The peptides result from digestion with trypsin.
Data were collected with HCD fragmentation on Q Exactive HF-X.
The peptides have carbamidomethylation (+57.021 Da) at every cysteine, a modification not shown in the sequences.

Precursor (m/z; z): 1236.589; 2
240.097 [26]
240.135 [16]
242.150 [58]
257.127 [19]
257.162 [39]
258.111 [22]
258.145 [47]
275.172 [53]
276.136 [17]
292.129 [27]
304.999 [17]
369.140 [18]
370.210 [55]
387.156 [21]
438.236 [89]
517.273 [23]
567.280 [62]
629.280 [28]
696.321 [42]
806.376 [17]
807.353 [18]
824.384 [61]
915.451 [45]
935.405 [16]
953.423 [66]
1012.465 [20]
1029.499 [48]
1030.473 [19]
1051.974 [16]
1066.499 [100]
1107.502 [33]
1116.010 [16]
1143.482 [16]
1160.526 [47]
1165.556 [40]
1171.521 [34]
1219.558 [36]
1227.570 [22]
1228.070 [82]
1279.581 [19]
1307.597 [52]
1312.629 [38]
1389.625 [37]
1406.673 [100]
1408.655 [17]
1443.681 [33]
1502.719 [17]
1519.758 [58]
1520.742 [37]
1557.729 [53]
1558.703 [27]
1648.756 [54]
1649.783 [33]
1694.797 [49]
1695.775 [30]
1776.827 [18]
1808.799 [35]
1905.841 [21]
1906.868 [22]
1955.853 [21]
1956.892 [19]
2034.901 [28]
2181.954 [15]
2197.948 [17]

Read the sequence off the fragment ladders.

The uncharged mass of the precursor at m/z 1236.589 (2+) is 2471.163 Da.

y series from the C-terminal end, starting value H2O + H+ (19.018):
y2 275.172: +256.154 = tentatively K + Q, order unknown
y3 438.236: +163.064 = Y
y4 567.280: +129.044 = E
y5 696.321: +129.041 = E
y6 824.384: +128.063 = Q
y7 953.423: +129.039 = E
y8 1066.499: +113.076 = L/I
y9 1165.556: +99.057 = V
y10 1312.629: +147.073 = F
y11 1443.681: +131.052 = M
y12 1557.729: +114.048 = N
y13 1694.797: +137.068 = H
Taking the last y ion from MH+ leaves 777.37 = unidentified residues

Take a proton (1.007) as the start and read the b series from the N-terminus:
b2 242.150: +241.143 = tentatively L/I + Q, order unknown
b3 370.210: +128.060 = Q
b4 517.273: +147.063 = F
b 915.451: +398.178 = unidentified residues
b 1029.499: +114.048 = N
b 1160.526: +131.027 = M
b 1307.597: +147.071 = F
b 1406.673: +99.076 = V
b 1519.758: +113.085 = L/I

b 517.273 plus y 1694.797 differs from the neutral mass plus two protons by 261.11 = tentatively F + N, order unknown

Putting the steps together: <241.143>QF<261.11>HNMFVLEQEEY<256.154>. This is not a full sequence. L stands for leucine or isoleucine, which have the same mass.

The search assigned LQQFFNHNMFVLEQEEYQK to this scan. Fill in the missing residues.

241.143: LQ, 241.143 by calculation
261.11: FN, 261.111 by calculation
256.154: QK, 256.154 by calculation
Whole peptide: calculated 2471.158 Da, measured 2471.163.

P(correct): 99%
Assigned peaks: 275.172 y2 | 438.236 y3 | 567.280 y4 | 696.321 y5 | 824.384 y6 | 953.423 y7 | 1066.499 y8 | 1165.556 y9 | 1312.629 y10 | 1443.681 y11 | 1557.729 y12 | 1694.797 y13 | 1808.799 y14 | 1051.974 y16^2 | 1116.010 y17^2 | 242.150 b2 | 370.210 b3 | 517.273 b4 | 915.451 b7 | 1029.499 b8 | 1160.526 b9 | 1307.597 b10 | 1406.673 b11 | 1519.758 b12 | 1776.827 b14 | 2034.901 b16 | 257.162 y2-H2O | 258.145 y2-NH3 | 806.376 y6-H2O | 807.353 y6-NH3 | 935.405 y7-H2O | 1107.502 y17-NH3^2 | 1171.521 y18-NH3^2 | 1012.465 b8-NH3 | 1143.482 b9-NH3 | 1389.625 b11-NH3 | 1502.719 b12-NH3 | 1227.570 p-H2O^2 | 1228.070 p-NH3^2 | 240.097 int(EQ-H2O) | 258.111 int(EQ) | 276.136 int(QF) | 292.129 int(YQ)